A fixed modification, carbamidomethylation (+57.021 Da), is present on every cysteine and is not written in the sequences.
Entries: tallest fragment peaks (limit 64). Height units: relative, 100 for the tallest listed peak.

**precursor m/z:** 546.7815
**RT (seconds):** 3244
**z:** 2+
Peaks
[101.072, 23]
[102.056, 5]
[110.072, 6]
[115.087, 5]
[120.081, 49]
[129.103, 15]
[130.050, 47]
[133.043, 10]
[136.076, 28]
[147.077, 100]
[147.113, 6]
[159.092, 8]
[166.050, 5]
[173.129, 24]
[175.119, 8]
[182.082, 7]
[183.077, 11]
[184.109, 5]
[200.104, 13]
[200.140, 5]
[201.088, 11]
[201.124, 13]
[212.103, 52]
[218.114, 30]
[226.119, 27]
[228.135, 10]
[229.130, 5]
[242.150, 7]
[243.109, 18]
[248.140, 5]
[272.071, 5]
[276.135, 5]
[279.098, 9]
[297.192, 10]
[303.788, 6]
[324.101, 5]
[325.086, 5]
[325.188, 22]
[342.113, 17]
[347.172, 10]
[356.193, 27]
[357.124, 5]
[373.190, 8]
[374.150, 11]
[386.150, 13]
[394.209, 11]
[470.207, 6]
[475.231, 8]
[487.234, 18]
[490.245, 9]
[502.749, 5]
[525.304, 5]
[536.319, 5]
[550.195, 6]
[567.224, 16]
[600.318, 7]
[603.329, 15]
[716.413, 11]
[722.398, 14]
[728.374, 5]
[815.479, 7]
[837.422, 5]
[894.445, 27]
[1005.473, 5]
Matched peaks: {"Q immonium": 101.072, "F immonium": 120.081, "y1-NH3": 130.050, "y1": 147.077, "y2-H2O": 200.104, "a2": 200.140, "y2-NH3": 201.088, "y2": 218.114, "b2": 228.135, "y3-H2O": 347.172, "b3": 356.193, "int QMI": 373.190, "int NQM": 374.150, "b4-NH3": 470.207, "y4-H2O": 475.231, "b4": 487.234, "b5": 600.318, "b6": 728.374}
Interpretation: INQMIQFAQ (secure)
Modified residues: none; Calculated mass: 1091.5434 Da; Precursor mass error: +4.6 ppm; Explained intensity: 43%; Neutral mass: 1091.548 Da; Order not fixed by the main ion series: I1-N2

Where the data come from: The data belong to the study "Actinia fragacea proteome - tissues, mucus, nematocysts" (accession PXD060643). Species sampled: Actinia fragacea. The sample: extract: SDT buffer protein extract, trypsin digest. Proteolytic enzyme: trypsin. Fragmentation was carried out by HCD, with Q Exactive HF as the instrument.